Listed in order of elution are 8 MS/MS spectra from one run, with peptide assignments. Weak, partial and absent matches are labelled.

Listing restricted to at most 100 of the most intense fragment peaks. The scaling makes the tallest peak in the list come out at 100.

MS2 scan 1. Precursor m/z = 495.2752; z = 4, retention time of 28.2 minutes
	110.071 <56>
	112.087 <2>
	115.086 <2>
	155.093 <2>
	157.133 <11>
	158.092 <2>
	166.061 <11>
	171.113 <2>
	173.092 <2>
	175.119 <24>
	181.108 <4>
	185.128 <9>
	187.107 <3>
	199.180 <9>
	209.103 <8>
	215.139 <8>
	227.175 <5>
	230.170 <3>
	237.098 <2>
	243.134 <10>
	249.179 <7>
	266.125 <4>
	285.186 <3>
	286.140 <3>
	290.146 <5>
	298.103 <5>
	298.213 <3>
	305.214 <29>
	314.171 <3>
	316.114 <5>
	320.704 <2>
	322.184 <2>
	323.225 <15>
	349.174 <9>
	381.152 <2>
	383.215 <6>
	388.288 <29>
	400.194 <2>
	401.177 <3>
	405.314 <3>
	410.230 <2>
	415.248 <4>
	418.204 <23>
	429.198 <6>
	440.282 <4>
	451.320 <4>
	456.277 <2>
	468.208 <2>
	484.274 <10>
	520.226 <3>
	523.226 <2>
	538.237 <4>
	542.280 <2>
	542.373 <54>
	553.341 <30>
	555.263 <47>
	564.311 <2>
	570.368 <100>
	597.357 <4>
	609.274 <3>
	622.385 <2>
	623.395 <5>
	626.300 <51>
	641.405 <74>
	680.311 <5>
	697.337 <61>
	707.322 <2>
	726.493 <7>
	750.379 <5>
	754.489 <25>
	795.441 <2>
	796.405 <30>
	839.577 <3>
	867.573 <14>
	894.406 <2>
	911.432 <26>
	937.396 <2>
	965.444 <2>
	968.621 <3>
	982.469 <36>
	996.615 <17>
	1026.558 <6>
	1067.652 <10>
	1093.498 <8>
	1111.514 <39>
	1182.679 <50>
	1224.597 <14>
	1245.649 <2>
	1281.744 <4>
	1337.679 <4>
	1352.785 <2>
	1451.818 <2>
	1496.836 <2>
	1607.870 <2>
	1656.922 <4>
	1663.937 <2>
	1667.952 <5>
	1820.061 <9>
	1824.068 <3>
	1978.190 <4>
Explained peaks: 175.119 (y1 +R) | 290.146 (y2 +D) | 418.204 (y3 +Q) | 555.263 (y4 +H) | 626.300 (y5 +A) | 697.337 (y6 +A) | 349.174 (y6++) | 796.405 (y7 +V) | 911.432 (y8 +D) | 982.469 (y9 +A) | 1111.514 (y10 +E) | 1224.597 (y11 +L) | 1337.679 (y12 +L) | 570.368 (b2 +[TMTpro]-KH) | 641.405 (b3 +A) | 754.489 (b4 +L) | 867.573 (b5 +L) | 996.615 (b6 +E) | 1067.652 (b7 +A) | 1182.679 (b8 +D) | 1281.744 (b9 +V) | 1352.785 (b10 +A) | 158.092 (y1-NH3) | 400.194 (y3-H2O) | 401.177 (y3-NH3) | 538.237 (y4-NH3) | 609.274 (y5-NH3) | 680.311 (y6-NH3) | 894.406 (y8-NH3) | 965.444 (y9-NH3) | 1093.498 (y10-H2O) | 553.341 (b2-NH3) | 623.395 (b3-H2O) | 405.314 (a1) | 542.373 (a2) | 726.493 (a4) | 839.577 (a5) | 968.621 (a6) | 157.133 (int. AL-CO) | 171.113 (int. VA) | 181.108 (int. HA-CO) | 185.128 (int. AL) | 199.180 (int. LL-CO) | 209.103 (int. HA) | 215.139 (int. LE-CO) | 227.175 (int. LL) | 243.134 (int. LE) | 266.125 (int. HQ) | 286.140 (int. ADV) | 298.103 (int. EAD-H2O) | 298.213 (int. ALL) | 314.171 (int. LEA) | 316.114 (int. EAD) | 381.152 (int. HQD) | 429.198 (int. LEAD) | 110.071 (imm. H) | 112.087 (imm. R-NH3) | 305.214 (intact tag)
Top hit: [TMTpro]-KHALLEADVAAHQDR [50%]; or K[TMTpro]HALLEADVAAHQDR [45%]
Same sequence; the site is what is uncertain.
Neutral mass: 1977.072 Da

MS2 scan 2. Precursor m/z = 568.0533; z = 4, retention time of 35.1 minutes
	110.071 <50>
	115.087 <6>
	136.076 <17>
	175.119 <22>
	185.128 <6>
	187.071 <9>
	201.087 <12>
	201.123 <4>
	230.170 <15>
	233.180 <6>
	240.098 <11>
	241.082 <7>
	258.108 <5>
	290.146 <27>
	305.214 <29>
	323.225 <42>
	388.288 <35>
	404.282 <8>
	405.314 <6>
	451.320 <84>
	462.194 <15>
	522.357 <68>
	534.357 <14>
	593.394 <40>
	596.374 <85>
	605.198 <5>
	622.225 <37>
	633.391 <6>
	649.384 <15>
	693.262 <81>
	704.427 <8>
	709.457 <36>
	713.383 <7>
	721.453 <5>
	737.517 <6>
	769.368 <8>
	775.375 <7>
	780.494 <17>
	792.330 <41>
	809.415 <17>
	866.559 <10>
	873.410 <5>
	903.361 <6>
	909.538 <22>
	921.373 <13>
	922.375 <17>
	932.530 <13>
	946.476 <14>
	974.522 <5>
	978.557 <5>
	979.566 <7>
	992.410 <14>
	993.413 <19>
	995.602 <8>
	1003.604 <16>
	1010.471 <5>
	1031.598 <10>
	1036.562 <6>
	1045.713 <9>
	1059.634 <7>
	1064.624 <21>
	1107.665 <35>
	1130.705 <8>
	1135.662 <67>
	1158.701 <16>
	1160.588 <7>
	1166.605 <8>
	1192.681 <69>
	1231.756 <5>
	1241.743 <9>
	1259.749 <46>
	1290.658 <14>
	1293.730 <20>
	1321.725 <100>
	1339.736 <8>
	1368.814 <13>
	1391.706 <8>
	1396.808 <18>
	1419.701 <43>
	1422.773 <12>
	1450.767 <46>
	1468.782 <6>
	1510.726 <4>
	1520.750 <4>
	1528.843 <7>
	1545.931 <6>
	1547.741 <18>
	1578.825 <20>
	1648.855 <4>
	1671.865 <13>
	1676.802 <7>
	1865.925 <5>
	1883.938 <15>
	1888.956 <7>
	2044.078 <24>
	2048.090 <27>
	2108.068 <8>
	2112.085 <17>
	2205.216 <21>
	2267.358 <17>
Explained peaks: 451.320 (y1 +K[TMTpro]) | 522.357 (y2 +A) | 593.394 (y3 +A) | 721.453 (y4 +Q) | 1036.562 (y7 +GEE) | 737.517 (b1 +[TMTpro]-K[TMTpro]) | 866.559 (b2 +E) | 995.602 (b3 +E) | 1290.658 (b6 +S[Phospho]AG) | 1419.701 (b7 +E) | 1676.802 (b9 +EQ) | 704.427 (y4-NH3) | 1064.624 (b4-H3PO4) | 1135.662 (b5-H3PO4) | 1192.681 (b6-H3PO4) | 1321.725 (b7-H3PO4) | 1450.767 (b8-H3PO4) | 1578.825 (b9-H3PO4) | 1391.706 (a7) | 240.098 (int. AGE-H2O) | 258.108 (int. AGE) | 305.214 (intact tag)
Top hit: [TMTpro]-K[TMTpro]EES[Phospho]AGEEQAAK[TMTpro] [98%]
Modified residues: a TMTpro tag on the N-terminus, a TMTpro tag on K1, phosphorylation on S4 and a TMTpro tag on K12
Molecular formula: C75[13C]21H161N18[15N]6O35P
Mass error: +0.9 ppm
Matched intensity: 35%
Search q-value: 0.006
Neutral mass: 2268.184 Da

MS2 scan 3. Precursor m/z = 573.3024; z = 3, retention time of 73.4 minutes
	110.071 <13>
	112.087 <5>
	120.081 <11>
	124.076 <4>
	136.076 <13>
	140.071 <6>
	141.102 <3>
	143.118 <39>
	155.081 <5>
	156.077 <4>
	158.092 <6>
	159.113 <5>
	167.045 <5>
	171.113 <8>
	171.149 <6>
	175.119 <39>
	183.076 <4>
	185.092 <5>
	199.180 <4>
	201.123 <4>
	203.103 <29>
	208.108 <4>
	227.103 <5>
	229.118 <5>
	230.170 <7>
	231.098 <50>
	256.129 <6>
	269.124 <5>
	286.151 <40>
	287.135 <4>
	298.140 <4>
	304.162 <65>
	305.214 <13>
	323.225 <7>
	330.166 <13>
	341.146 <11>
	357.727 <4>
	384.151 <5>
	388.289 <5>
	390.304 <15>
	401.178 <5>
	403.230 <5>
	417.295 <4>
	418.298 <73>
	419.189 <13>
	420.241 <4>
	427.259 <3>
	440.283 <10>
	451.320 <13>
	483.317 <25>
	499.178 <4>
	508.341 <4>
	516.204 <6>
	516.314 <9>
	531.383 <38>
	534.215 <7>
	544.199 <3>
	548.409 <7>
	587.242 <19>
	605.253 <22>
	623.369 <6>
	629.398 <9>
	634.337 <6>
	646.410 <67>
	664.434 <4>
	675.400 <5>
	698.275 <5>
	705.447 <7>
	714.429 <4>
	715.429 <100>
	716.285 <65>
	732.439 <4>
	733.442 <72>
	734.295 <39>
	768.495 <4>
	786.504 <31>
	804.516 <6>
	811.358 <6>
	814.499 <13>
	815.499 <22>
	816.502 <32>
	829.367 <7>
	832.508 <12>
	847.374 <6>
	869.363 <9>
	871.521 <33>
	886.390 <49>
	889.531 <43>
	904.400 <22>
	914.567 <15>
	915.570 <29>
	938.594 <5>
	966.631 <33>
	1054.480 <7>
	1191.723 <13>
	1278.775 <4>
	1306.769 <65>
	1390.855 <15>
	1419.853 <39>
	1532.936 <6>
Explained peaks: 175.119 (y1 +R) | 304.162 (y2 +E) | 419.189 (y3 +D) | 534.215 (y4 +D) | 605.253 (y5 +A) | 716.285 (y6 +E[Dehydrated]) | 829.367 (y7 +I) | 886.390 (y8 +G) | 418.298 (b1 +[TMTpro]-I) | 531.383 (b2 +L) | 646.410 (b3 +D) | 733.442 (b4 +S) | 832.508 (b5 +V) | 889.531 (b6 +G) | 158.092 (y1-NH3) | 286.151 (y2-H2O) | 287.135 (y2-NH3) | 401.178 (y3-H2O) | 516.204 (y4-H2O) | 587.242 (y5-H2O) | 698.275 (y6-H2O) | 811.358 (y7-H2O) | 869.363 (y8-NH3) | 1054.480 (y10-H2O) | 715.429 (b4-H2O) | 814.499 (b5-H2O) | 871.521 (b6-H2O) | 390.304 (a1) | 705.447 (a4) | 804.516 (a5) | 143.118 (int. GI-CO) | 155.081 (int. E[Dehydrated]A-CO) | 171.113 (int. GI) | 183.076 (int. E[Dehydrated]A) | 201.123 (int. LD-CO) | 229.118 (int. LD) | 112.087 (imm. R-NH3) | 305.214 (intact tag)
Top hit: [TMTpro]-ILDSVGIE[Dehydrated]ADDER [40%]; or [TMTpro]-ILDSVGIEAD[Dehydrated]DER [20%]; or [TMTpro]-ILDSVGIEADD[Dehydrated]ER [20%]; or [TMTpro]-ILDSVGIEADDE[Dehydrated]R [5%]
Same sequence; the site is what is uncertain.
Neutral mass: 1716.885 Da

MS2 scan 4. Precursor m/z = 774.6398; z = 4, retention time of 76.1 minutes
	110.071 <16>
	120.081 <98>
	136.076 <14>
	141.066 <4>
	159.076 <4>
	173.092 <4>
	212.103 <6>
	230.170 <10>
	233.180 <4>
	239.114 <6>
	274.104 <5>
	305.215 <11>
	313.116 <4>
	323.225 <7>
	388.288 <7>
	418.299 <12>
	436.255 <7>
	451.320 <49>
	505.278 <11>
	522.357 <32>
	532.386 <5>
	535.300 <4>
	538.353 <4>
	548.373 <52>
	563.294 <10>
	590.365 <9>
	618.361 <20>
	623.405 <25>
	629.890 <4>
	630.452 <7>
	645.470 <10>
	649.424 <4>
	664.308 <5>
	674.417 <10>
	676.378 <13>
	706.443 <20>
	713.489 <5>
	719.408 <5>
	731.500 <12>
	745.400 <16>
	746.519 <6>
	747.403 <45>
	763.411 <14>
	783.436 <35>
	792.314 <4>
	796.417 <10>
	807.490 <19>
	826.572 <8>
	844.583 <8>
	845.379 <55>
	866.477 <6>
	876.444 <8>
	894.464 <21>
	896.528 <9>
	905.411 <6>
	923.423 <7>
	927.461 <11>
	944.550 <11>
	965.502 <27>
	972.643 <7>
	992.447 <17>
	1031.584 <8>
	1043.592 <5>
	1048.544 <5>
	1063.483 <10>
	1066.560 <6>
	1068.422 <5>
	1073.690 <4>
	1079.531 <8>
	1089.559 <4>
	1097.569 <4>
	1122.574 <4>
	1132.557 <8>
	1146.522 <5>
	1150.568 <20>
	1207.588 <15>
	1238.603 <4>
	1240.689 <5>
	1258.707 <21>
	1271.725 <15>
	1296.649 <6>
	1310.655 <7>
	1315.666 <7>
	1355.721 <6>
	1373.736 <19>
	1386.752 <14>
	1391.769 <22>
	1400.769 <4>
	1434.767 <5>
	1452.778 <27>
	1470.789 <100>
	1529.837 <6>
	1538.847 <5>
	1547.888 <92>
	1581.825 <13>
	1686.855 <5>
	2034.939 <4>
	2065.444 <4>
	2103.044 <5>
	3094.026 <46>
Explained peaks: 451.320 (y1 +K[TMTpro]) | 522.357 (y2 +A) | 623.405 (y3 +T) | 783.436 (y4 +C[Carbamidomethyl]) | 896.528 (y5 +I) | 1043.592 (y6 +F) | 239.114 (b2 +HT) | 563.294 (b6) | 676.378 (b7 +L) | 763.411 (b8 +S) | 1079.531 (b11 +MAN) | 1150.568 (b12 +A) | 1207.588 (b13 +G) | 745.400 (b8-H2O) | 876.444 (b9-H2O) | 1132.557 (b12-H2O) | 2034.939 (b21-H2O) | 535.300 (a6) | 1122.574 (a12) | 212.103 (int. GPG) | 110.071 (imm. H) | 120.081 (imm. F) | 305.215 (intact tag)
Top hit: HTGPGILSMANAGPNTNGSQFFIC[Carbamidomethyl]TAK[TMTpro] [99%]
Modified residues: carbamidomethylation on C24 and a TMTpro tag on K27
Molecular formula: C128[13C]7H212N36[15N]2O41S2
Mass error: +0.4 ppm
Matched intensity: 29%
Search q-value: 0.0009
Neutral mass: 3094.530 Da

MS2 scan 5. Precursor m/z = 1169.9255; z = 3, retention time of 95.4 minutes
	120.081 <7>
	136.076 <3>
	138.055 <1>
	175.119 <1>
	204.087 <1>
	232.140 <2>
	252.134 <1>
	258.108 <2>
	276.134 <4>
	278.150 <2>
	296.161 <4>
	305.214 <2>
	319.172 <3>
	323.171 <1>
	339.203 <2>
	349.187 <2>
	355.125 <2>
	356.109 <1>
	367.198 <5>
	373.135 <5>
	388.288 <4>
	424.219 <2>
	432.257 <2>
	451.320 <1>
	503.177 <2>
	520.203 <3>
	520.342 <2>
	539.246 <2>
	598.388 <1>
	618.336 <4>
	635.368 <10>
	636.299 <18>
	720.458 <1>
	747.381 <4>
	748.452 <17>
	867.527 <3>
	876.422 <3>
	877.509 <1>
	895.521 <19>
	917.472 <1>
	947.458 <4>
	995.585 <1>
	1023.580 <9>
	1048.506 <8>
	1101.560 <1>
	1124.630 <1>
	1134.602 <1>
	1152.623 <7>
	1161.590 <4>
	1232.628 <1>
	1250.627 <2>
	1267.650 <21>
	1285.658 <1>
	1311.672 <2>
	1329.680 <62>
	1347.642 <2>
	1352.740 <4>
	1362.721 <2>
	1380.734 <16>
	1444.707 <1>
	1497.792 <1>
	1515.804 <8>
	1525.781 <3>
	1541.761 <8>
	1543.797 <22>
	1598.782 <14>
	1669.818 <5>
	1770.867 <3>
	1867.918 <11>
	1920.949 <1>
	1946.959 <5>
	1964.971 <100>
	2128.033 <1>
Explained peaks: 175.119 (y1 +R) | 232.140 (y2 +G) | 319.172 (y3 +S) | 432.257 (y4 +L) | 618.336 (y5 +W) | 747.381 (y6 +E) | 876.422 (y7 +E) | 947.458 (y8 +A) | 1048.506 (y9 +T) | 1161.590 (y10 +L) | 1232.628 (y11 +A) | 1329.680 (y12 +P) | 1444.707 (y13 +D) | 1541.761 (y14 +P) | 1598.782 (y15 +G) | 1669.818 (y16 +A) | 1770.867 (y17 +T) | 1867.918 (y18 +P) | 1964.971 (y19 +P) | 2128.033 (y20 +Y) | 520.342 (b2 +K[TMTpro]S) | 635.368 (b3 +D) | 748.452 (b4 +L) | 895.521 (b5 +F) | 1023.580 (b6 +Q) | 1152.623 (b7 +E) | 1267.650 (b8 +D) | 1380.734 (b9 +L) | 1543.797 (b10 +Y) | 1311.672 (y12-H2O) | 1946.959 (y19-H2O) | 877.509 (b5-H2O) | 1134.602 (b7-H2O) | 1250.627 (b8-NH3) | 1362.721 (b9-H2O) | 1525.781 (b10-H2O) | 720.458 (a4) | 867.527 (a5) | 995.585 (a6) | 1124.630 (a7) | 1352.740 (a9) | 1515.804 (a10) | 258.108 (int. QE) | 276.134 (int. FQ) | 278.150 (int. PPT-H2O) | 296.161 (int. PPT) | 355.125 (int. QED-H2O) | 367.198 (int. PPTA) | 373.135 (int. QED) | 424.219 (int. PPTAG) | 520.203 (int. FQED) | 539.246 (int. PTAGPD) | 120.081 (imm. F) | 136.076 (imm. Y) | 305.214 (intact tag)
Top hit: K[TMTpro]SDLFQEDLYPPTAGPDPALTAEEWLSGR [99%]
Modified residues: a TMTpro tag on K1
Molecular formula: C152[13C]7H240N36[15N]2O51
Mass error: +0.5 ppm
Matched intensity: 91%
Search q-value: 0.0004
Neutral mass: 3506.755 Da

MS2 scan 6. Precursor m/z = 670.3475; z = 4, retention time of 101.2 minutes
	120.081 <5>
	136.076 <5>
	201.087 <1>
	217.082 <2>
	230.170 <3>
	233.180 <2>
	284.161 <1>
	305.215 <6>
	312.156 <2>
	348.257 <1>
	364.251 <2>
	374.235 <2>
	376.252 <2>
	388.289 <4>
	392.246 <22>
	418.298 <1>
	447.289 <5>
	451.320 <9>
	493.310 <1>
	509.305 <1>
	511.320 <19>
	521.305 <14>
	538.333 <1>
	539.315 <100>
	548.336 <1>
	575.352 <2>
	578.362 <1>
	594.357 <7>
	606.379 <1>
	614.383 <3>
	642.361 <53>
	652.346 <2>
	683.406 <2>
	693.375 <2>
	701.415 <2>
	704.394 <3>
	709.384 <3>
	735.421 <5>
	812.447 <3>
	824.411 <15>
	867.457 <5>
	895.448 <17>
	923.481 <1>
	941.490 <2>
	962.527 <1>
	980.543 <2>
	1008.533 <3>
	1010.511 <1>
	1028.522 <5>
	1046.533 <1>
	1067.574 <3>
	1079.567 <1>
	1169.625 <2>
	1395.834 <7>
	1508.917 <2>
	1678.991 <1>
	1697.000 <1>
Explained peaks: 451.320 (y1 +K[TMTpro]) | 614.383 (y2 +Y) | 701.415 (y3 +S) | 812.447 (y4 +E[Dehydrated]) | 941.490 (y5 +E) | 1028.522 (y6 +S) | 376.252 (b1 +[TMTpro]-A) | 447.289 (b2 +A) | 594.357 (b3 +F) | 709.384 (b4 +D) | 824.411 (b5 +D) | 895.448 (b6 +A) | 1008.533 (b7 +I) | 1079.567 (b8 +A) | 683.406 (y3-H2O) | 923.481 (y5-H2O) | 1010.511 (y6-H2O) | 348.257 (a1) | 867.457 (a6) | 980.543 (a7) | 120.081 (imm. F) | 136.076 (imm. Y) | 305.215 (intact tag)
Top hit: [TMTpro]-AAFDDAIAELDTLSEE[Dehydrated]SYK[TMTpro] [40%]; or [TMTpro]-AAFDDAIAELDTLSE[Dehydrated]ESYK[TMTpro] [25%]; or [TMTpro]-AAFDDAIAELDTLSEES[Dehydrated]YK[TMTpro] [10%]; or another sequence or form [25%]
Same sequence; the site is what is uncertain.
Neutral mass: 2677.361 Da

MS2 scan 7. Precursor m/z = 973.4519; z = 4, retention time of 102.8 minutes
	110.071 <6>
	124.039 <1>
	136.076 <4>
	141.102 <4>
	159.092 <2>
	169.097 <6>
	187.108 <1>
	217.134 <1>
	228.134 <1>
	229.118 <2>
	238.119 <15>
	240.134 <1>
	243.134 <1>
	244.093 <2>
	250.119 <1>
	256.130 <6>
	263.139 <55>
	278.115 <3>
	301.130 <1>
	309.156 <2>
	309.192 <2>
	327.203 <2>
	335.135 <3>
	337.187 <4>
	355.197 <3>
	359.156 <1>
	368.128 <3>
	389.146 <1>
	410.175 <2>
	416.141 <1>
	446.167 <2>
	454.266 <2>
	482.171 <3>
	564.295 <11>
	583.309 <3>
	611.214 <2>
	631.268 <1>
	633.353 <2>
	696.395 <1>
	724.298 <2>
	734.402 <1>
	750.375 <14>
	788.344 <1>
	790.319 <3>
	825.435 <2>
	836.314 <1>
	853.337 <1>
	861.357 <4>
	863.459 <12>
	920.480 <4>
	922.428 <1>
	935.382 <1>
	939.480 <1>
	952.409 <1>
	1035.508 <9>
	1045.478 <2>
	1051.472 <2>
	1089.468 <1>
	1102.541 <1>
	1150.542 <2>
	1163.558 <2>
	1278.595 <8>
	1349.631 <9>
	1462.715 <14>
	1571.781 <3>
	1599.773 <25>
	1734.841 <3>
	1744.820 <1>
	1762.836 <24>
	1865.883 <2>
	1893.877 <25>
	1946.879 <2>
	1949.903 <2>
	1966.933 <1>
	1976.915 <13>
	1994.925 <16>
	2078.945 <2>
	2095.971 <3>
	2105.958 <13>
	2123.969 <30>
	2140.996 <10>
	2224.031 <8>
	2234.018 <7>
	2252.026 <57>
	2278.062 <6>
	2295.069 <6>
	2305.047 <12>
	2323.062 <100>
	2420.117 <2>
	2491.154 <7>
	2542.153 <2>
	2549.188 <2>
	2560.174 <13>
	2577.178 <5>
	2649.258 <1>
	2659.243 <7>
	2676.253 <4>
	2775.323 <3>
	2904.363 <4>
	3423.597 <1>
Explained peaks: 263.139 (y2 +PF) | 410.175 (y3 +M[Oxidation]) | 2542.153 (y22) | 564.295 (b3 +[TMTpro]-GSD) | 750.375 (b4 +W) | 863.459 (b5 +L) | 920.480 (b6 +G) | 1035.508 (b7 +D) | 1163.558 (b8 +Q) | 1278.595 (b9 +D) | 1349.631 (b10 +A) | 1462.715 (b11 +I) | 1599.773 (b12 +H) | 1762.836 (b13 +Y) | 1893.877 (b14 +M) | 1994.925 (b15 +T) | 2123.969 (b16 +E) | 2252.026 (b17 +Q) | 2323.062 (b18 +A) | 2420.117 (b19 +P) | 2491.154 (b20 +A) | 922.428 (y8-CH4SO) | 1051.472 (y9-CH4SO) | 1150.542 (y10-CH4SO) | 2549.188 (y23-CH4SO) | 1744.820 (b13-H2O) | 1976.915 (b15-H2O) | 2105.958 (b16-H2O) | 2234.018 (b17-H2O) | 2305.047 (b18-H2O) | 2560.174 (b21-H2O) | 2659.243 (b22-H2O) | 1571.781 (a12) | 1734.841 (a13) | 1865.883 (a14) | 1966.933 (a15) | 2095.971 (a16) | 2224.031 (a17) | 2295.069 (a18) | 141.102 (int. AP-CO) | 169.097 (int. AP) | 187.108 (int. SV) | 229.118 (int. VE) | 238.119 (int. PAS-H2O) | 240.134 (int. APA) | 243.134 (int. EL) | 244.093 (int. DQ) | 250.119 (int. NY-CO) | 256.130 (int. PAS) | 278.115 (int. NY) | 301.130 (int. HY) | 335.135 (int. NYG) | 355.197 (int. PASV) | 359.156 (int. TEQ) | 368.128 (int. YGM[Oxidation]) | 389.146 (int. SDW) | 416.141 (int. GDQD) | 454.266 (int. PASVV) | 482.171 (int. NYGM[Oxidation]) | 583.309 (int. PASVVE) | 110.071 (imm. H) | 136.076 (imm. Y) | 159.092 (imm. W)
Top hit: [TMTpro]-GSDWLGDQDAIHYMTEQAPASVVELENYGM[Oxidation]PF [99%]
Modified residues: a TMTpro tag on the N-terminus and oxidation on M30
Molecular formula: C166[13C]7H253N39[15N]2O57S2
Mass error: +0.2 ppm
Matched intensity: 88%
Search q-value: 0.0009
Neutral mass: 3889.778 Da

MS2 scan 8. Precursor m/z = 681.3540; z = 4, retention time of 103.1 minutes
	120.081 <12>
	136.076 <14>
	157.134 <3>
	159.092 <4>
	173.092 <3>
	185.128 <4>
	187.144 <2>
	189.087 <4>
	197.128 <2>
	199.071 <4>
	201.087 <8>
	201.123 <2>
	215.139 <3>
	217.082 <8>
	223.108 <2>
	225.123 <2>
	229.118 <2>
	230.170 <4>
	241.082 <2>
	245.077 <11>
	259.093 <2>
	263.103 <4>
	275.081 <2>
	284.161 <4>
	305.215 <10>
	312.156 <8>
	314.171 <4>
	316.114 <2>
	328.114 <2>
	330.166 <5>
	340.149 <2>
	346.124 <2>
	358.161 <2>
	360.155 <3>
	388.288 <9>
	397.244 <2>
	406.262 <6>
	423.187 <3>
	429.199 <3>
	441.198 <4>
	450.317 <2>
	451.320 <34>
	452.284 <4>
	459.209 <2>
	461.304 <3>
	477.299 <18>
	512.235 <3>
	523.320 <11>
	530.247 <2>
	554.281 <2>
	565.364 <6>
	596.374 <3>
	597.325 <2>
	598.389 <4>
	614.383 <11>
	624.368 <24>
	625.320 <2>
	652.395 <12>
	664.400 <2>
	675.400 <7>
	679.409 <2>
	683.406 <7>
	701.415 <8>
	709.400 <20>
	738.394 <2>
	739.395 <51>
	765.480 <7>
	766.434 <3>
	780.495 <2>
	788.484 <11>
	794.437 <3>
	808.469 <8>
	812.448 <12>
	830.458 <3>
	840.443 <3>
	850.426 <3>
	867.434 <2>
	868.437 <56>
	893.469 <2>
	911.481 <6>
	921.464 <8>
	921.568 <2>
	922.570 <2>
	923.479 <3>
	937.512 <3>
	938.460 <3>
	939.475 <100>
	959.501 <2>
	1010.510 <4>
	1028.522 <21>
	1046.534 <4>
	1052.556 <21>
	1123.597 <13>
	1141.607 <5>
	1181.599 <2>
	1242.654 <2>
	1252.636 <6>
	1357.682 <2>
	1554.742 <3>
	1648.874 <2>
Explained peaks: 451.320 (y1 +K[TMTpro]) | 614.383 (y2 +Y) | 701.415 (y3 +S) | 812.448 (y4 +E[Dehydrated]) | 1028.522 (y6 +SE) | 1141.607 (y7 +L) | 1242.654 (y8 +T) | 1357.682 (y9 +D) | 406.262 (b1 +[TMTpro]-T) | 477.299 (b2 +A) | 624.368 (b3 +F) | 739.395 (b4 +D) | 868.437 (b5 +E) | 939.475 (b6 +A) | 1052.556 (b7 +I) | 1123.597 (b8 +A) | 1252.636 (b9 +E) | 683.406 (y3-H2O) | 794.437 (y4-H2O) | 923.479 (y5-H2O) | 1010.510 (y6-H2O) | 850.426 (b5-H2O) | 921.464 (b6-H2O) | 596.374 (a3) | 840.443 (a5) | 911.481 (a6) | 157.134 (int. AI-CO) | 173.092 (int. EA-CO) | 185.128 (int. AI) | 187.144 (int. TL-CO) | 189.087 (int. DT-CO) | 197.128 (int. TL-H2O) | 199.071 (int. E[Dehydrated]S) | 201.087 (int. EA) | 201.123 (int. LS) | 215.139 (int. TL) | 217.082 (int. DT) | 229.118 (int. LD) | 241.082 (int. EE[Dehydrated]) | 245.077 (int. DE) | 263.103 (int. FD) | 312.156 (int. LDT-H2O) | 314.171 (int. EAI) | 316.114 (int. DEA) | 328.114 (int. SEE[Dehydrated]) | 330.166 (int. LDT) | 340.149 (int. ELD-H2O) | 358.161 (int. ELD) | 429.199 (int. DEAI) | 441.198 (int. LSEE[Dehydrated]) | 459.209 (int. ELDT) | 120.081 (imm. F) | 136.076 (imm. Y) | 305.215 (intact tag)
Top hit: [TMTpro]-TAFDEAIAELDTLSEE[Dehydrated]SYK[TMTpro] [35%]; or [TMTpro]-TAFDEAIAELDTLS[Dehydrated]EESYK[TMTpro] [25%]; or [TMTpro]-TAFDEAIAELDTLSEES[Dehydrated]YK[TMTpro] [10%]; or [TMTpro]-TAFDEAIAELDTLSE[Dehydrated]ESYK[TMTpro] [10%]
Same sequence; the site is what is uncertain.
Neutral mass: 2721.387 Da

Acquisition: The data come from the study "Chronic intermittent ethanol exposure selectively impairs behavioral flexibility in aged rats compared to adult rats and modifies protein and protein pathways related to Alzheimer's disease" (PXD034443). Derived from Rattus norvegicus. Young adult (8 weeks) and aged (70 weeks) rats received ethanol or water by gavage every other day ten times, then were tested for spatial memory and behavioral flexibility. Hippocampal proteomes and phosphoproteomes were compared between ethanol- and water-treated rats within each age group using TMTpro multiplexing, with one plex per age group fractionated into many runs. Digestion: trypsin. The instrument in this experiment was Q Exactive HF.